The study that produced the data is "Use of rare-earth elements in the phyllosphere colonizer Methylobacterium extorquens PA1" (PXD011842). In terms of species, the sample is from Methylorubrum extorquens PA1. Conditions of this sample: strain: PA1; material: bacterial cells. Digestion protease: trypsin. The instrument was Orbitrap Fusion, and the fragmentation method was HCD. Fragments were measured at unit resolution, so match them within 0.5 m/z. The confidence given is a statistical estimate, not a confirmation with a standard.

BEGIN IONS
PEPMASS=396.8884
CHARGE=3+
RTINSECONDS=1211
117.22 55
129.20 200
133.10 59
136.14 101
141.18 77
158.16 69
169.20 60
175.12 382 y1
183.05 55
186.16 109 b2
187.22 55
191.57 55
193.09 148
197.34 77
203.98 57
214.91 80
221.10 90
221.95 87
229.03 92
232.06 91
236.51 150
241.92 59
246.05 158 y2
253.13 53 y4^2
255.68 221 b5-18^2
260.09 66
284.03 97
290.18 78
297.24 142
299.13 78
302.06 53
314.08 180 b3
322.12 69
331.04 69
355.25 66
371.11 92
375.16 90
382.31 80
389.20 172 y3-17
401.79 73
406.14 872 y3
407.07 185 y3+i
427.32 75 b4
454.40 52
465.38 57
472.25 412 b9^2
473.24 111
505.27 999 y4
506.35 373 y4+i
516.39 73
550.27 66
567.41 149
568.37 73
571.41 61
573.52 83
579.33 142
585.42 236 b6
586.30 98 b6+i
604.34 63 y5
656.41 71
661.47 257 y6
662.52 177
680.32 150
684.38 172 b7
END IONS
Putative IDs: {"KGQLTGVVC[Carbamidomethyl]AR": 0.99}
Error: -0.9 ppm
Bond coverage: 9 of 10
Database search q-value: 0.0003
Precursor neutral mass: 1187.643 Da